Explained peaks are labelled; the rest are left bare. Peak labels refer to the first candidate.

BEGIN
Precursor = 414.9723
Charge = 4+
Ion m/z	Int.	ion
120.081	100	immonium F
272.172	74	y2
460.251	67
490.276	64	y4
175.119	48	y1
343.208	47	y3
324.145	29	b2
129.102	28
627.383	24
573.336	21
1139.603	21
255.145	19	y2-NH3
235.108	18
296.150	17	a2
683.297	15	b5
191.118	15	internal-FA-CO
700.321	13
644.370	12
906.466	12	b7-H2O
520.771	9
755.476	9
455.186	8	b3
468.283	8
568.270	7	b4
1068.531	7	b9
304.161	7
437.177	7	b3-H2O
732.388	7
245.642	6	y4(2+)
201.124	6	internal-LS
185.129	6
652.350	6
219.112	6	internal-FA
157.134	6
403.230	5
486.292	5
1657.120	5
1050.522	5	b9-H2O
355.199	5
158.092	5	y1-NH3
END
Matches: {"HWMLDKLSGVFAPR": "99%"}
Chemical formula: C77H117N21O18S
Error: -0.3 ppm
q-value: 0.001
Precursor neutral mass: 1655.860 Da
Residues whose order the peaks leave open: H1-W2, K6-G9

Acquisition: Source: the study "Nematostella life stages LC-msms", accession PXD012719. Sampled organism(s): Nematostella vectensis. The digest was prepared with trypsin. Instrument for these spectra: Q Exactive. Fragment peaks have been charge-reduced to 1+ wherever their charge could be determined.